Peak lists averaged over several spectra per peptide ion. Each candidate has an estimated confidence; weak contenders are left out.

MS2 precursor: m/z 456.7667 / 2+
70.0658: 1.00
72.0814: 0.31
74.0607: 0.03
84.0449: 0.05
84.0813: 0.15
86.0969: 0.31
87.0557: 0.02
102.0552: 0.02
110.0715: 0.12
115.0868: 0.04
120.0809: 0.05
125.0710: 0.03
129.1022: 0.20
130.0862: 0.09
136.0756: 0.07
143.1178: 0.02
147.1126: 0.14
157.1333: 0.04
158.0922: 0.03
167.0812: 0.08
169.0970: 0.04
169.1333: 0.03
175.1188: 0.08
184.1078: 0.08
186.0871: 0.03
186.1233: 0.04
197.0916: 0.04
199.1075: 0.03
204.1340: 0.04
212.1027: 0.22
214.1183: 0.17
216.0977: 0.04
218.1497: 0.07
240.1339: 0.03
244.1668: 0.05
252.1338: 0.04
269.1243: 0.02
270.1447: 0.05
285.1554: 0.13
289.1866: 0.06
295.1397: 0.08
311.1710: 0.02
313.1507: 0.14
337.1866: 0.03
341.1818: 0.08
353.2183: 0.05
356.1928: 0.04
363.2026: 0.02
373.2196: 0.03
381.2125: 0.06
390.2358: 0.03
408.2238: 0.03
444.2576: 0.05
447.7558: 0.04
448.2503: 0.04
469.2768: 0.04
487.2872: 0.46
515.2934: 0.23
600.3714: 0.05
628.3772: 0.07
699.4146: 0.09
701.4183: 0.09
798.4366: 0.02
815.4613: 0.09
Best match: VNAIAAPTR, almost certain
Mods: none; Share of listed intensity explained: 53%; Taxon: Escherichia coli; Order not fixed by the main ion series: V1-N2, P7-T8
Ion assignments: [(175.12, "y1"), (373.22, "y3"), (444.26, "y4"), (515.29, "y5"), (628.38, "y6"), (699.41, "y7"), (214.12, "b2"), (285.16, "b3"), (469.28, "b5"), (158.09, "y1-NH3"), (356.19, "y3-NH3"), (197.09, "b2-NH3"), (381.21, "b4-NH3"), (186.12, "a2"), (448.25, "p-NH3++"), (169.10, "internal AP"), (186.09, "internal NA"), (199.11, "internal PT"), (240.13, "internal AAP"), (252.13, "internal APT-H2O"), (270.14, "internal APT"), (341.18, "internal AAPT"), (353.22, "internal IAAP"), (70.07, "immonium P"), (72.08, "immonium V"), (74.06, "immonium T"), (86.10, "immonium L/I"), (87.06, "immonium N")]

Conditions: The sample comes from Escherichia coli. The technique used to fragment the peptides was HCD.